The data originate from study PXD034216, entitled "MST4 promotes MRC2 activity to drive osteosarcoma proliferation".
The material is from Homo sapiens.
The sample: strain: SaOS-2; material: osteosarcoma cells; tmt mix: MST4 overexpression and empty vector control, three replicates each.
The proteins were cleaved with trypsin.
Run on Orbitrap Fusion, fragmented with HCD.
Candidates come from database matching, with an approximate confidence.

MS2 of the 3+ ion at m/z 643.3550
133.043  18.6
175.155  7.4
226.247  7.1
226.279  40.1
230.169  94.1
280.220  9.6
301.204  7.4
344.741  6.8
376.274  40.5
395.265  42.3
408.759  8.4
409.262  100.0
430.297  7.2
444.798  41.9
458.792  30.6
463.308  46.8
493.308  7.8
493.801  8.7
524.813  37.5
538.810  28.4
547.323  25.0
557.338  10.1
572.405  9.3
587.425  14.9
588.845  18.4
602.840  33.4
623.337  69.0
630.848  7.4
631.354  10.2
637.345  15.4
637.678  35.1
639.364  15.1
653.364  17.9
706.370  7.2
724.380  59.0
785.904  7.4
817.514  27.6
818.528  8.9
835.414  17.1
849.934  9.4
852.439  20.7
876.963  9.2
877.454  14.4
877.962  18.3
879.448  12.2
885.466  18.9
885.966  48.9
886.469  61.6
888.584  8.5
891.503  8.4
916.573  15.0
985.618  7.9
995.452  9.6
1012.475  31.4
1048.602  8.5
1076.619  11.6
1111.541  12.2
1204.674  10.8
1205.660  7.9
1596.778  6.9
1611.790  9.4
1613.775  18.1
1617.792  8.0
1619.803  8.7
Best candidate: [TMT6plex]-K[TMT6plex]TEVC[Carbamidomethyl]QTC[Carbamidomethyl]SK[TMT6plex]
ID confidence: 99%
Modified residues: a TMT 6/10/11-plex tag on the N-terminus, a TMT 6/10/11-plex tag on K1, carbamidomethylation on C5, carbamidomethylation on C8 and a TMT 6/10/11-plex tag on K10 | Formula: C72[13C]12H145N18[15N]3O25S2 | Mass error: -2.3 ppm | Share of listed intensity explained: 56% | Bond coverage: 9 of 9 | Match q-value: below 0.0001 | Source protein: Pre-mRNA-splicing factor RBM22 (RBM22, Q9NW64) | Organism: Homo sapiens
Peak annotations:
133.043  18.6 "imm C(cam)"
175.155  7.4 "none"
226.247  7.1 "none"
226.279  40.1 "none"
230.169  94.1 "whole tag"
280.220  9.6 "none"
301.204  7.4 "none"
344.741  6.8 "b2++"
376.274  40.5 "y1"
395.265  42.3 "none"
408.759  8.4 "none"
409.262  100.0 "b3++"
430.297  7.2 "none"
444.798  41.9 "none"
458.792  30.6 "b4++"
463.308  46.8 "y2"
493.308  7.8 "none"
493.801  8.7 "none"
524.813  37.5 "none"
538.810  28.4 "b5++"
547.323  25.0 "none"
557.338  10.1 "none"
572.405  9.3 "none"
587.425  14.9 "b1"
588.845  18.4 "none"
602.840  33.4 "b6++"
623.337  69.0 "y3"
630.848  7.4 "none"
631.354  10.2 "none"
637.345  15.4 "parent-H2O+++"
637.678  35.1 "parent-NH3+++"
639.364  15.1 "none"
653.364  17.9 "b7++"
706.370  7.2 "y4-H2O"
724.380  59.0 "y4"
785.904  7.4 "none"
817.514  27.6 "b3"
818.528  8.9 "none"
835.414  17.1 "y5-NH3"
849.934  9.4 "none"
852.439  20.7 "y5"
876.963  9.2 "none"
877.454  14.4 "none"
877.962  18.3 "none"
879.448  12.2 "none"
885.466  18.9 "none"
885.966  48.9 "none"
886.469  61.6 "none"
888.584  8.5 "a4"
891.503  8.4 "none"
916.573  15.0 "b4"
985.618  7.9 "none"
995.452  9.6 "y6-NH3"
1012.475  31.4 "y6"
1048.602  8.5 "none"
1076.619  11.6 "b5"
1111.541  12.2 "y7"
1204.674  10.8 "b6"
1205.660  7.9 "none"
1596.778  6.9 "none"
1611.790  9.4 "none"
1613.775  18.1 "none"
1617.792  8.0 "none"
1619.803  8.7 "none"